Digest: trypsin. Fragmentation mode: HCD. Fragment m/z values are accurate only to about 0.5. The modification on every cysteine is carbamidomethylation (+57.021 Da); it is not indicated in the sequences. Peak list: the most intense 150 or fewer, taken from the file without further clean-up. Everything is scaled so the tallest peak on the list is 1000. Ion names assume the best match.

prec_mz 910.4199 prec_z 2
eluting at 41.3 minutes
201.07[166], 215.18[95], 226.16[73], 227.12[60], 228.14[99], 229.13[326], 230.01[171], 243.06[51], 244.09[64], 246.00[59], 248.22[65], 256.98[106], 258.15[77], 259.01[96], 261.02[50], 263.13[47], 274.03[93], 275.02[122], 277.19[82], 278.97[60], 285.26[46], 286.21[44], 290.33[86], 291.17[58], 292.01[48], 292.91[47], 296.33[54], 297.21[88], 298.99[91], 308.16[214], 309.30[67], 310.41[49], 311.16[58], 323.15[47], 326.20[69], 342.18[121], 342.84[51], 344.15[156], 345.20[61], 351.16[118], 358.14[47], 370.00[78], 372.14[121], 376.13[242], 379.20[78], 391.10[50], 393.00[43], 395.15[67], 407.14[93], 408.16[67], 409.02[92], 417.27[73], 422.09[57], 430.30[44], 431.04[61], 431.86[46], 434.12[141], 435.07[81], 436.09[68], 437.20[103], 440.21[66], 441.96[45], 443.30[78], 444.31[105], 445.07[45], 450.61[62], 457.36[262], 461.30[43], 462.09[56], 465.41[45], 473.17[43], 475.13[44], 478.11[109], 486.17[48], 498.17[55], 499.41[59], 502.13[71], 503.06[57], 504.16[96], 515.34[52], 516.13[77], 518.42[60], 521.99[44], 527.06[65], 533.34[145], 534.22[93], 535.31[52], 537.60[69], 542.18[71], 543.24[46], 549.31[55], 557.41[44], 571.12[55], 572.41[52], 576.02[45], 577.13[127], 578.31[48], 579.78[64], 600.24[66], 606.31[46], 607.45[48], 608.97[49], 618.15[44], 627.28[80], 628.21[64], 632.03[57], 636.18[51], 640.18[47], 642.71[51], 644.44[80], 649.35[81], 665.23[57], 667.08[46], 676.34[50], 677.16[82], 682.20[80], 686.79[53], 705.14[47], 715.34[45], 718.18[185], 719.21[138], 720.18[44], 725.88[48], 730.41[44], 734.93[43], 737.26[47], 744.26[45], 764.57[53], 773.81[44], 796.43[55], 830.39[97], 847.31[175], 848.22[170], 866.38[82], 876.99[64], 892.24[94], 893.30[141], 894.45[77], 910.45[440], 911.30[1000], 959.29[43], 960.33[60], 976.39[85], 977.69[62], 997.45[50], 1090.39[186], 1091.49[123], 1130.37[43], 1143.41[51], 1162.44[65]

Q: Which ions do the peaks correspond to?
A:
- y2, 274.03
- y3, 434.12
- y4, 533.34
- y6, 718.18
- y7, 847.31
- y8, 976.39
- y9, 1090.39
- b2, 229.13
- b3, 342.18
- b4, 457.36
- b6, 730.41
- a2, 201.07
- y9 isotope, 1091.49

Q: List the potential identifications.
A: LDIDLCNEEGQVCVR (99%)

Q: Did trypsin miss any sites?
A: None were missed.